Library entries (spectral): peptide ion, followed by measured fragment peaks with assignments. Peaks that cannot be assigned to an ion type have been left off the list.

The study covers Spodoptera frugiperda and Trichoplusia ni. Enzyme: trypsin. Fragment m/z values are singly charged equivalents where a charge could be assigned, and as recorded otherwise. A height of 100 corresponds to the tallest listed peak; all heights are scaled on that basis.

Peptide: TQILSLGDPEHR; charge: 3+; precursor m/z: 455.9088
110.072,4 (imm H) | 173.129,20 (internal LS-28) | 175.119,13 (y1)
183.113,2 (internal LS-18) | 199.180,15 (internal IL-28) | 201.123,10 (internal LS)
202.117,2 (a2) | 212.103,4 (b2-18) | 227.175,7 (internal IL)
230.114,36 (b2) | 258.144,2 (internal SLG) | 286.138,4 (internal LGD)
295.151,2 (y2-17) | 296.197,5 (internal ILS-18) | 312.178,23 (y2)
314.208,4 (internal ILS) | 343.197,6 (b3) | 373.172,2 (internal SLGD)
441.220,7 (y3) | 520.262,3 (y4-18) | 521.248,3 (y4-17)
525.302,2 (b5-18) | 538.273,100 (y4) | 653.299,5 (y5)
710.321,21 (y6) | 823.406,11 (y7) | 910.437,22 (y8)
1023.522,4 (y9)
How sure: almost certain, 99%

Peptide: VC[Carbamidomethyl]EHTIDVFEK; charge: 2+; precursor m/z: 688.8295
110.072,64 (imm H) | 120.081,93 (imm F) | 129.102,100 (y1-18)
130.086,68 (y1-17) | 147.113,94 (y1) | 232.112,16 (a2)
239.114,15 (internal HT) | 258.143,69 (y2-18) | 260.107,34 (b2)
267.109,32 (internal EH) | 276.155,45 (y2) | 277.116,15 (internal FE)
423.224,38 (y3) | 522.293,29 (y4) | 526.208,16 (b4)
609.244,15 (b5-18) | 627.254,21 (b5) | 639.295,15 (y10^2+)
970.500,18 (y8-18) | 1376.651,30 (precursor)
How sure: almost certain, 99%

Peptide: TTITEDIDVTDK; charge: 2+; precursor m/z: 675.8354
129.102,55 (y1-18) | 130.086,87 (y1-17) | 147.113,44 (y1)
175.108,75 (a2) | 185.092,74 (b2-18) | 187.144,47 (internal TI-28)
197.128,19 (internal TI-18) | 201.124,17 (internal VT) | 203.103,95 (b2)
215.139,34 (internal TI) | 231.098,19 (internal TE) | 262.139,28 (y2)
298.176,47 (b3-18) | 344.144,17 (internal DID) | 346.125,31 (internal TED)
363.187,71 (y3) | 462.256,47 (y4) | 577.279,39 (y5)
690.366,23 (y6) | 805.394,44 (y7) | 934.434,47 (y8)
1035.483,100 (y9) | 1148.568,34 (y10)
How sure: almost certain, 99%

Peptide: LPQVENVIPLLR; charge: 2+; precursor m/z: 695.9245
175.119,34 (y1) | 183.149,35 (a2) | 211.144,31 (b2)
325.187,32 (internal PQV) | 339.203,20 (b3) | 481.315,18 (y4-17)
498.340,83 (y4) | 611.423,48 (y5) | 710.492,23 (y6)
824.534,55 (y7) | 953.577,100 (y8) | 1052.650,92 (y9)
1163.673,30 (y10-17) | 1180.705,42 (y10) | 1277.762,32 (y11)
How sure: almost certain, 99%